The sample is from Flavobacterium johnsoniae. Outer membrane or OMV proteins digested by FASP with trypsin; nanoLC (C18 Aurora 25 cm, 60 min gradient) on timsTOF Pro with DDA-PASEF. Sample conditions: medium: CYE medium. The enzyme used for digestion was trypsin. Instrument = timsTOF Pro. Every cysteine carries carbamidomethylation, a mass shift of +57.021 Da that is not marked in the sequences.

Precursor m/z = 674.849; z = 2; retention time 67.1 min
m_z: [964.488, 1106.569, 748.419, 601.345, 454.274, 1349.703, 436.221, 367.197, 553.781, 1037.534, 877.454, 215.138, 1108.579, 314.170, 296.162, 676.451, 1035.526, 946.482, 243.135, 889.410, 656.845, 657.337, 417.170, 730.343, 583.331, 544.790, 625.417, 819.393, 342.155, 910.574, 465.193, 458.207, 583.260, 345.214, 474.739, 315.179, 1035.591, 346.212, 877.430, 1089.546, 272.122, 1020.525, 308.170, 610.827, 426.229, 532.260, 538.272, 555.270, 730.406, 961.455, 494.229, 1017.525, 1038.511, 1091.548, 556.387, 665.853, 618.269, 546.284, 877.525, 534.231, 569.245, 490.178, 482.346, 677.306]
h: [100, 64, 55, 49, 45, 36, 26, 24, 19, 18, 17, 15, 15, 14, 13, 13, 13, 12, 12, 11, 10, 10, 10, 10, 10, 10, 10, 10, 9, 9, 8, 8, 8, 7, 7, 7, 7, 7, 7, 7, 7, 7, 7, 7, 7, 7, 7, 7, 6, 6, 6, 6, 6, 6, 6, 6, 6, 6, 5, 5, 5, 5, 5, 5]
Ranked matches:
1) ELAASEFFGHLK: 0.99
Modified residues: none
Explained intensity: 57%
Bonds covered: 7 of 11
Neutral mass: 1347.683 Da
Ion assignments:
ion	m/z
y4	454.274
y5	601.345
y6	748.419
y7	877.454
y8	964.488
y9	1035.526
y10	1106.569
y10^2	553.781
b2	243.135
b3	314.170
y8-18	946.482
y9-18	1017.525
y10-17	1089.546
y10-18^2	544.790
b3-18	296.162
b4-18	367.197
b7-18	730.343
a2	215.138
prec-18^2	665.853
int. GHL	308.170
int. FGH	342.155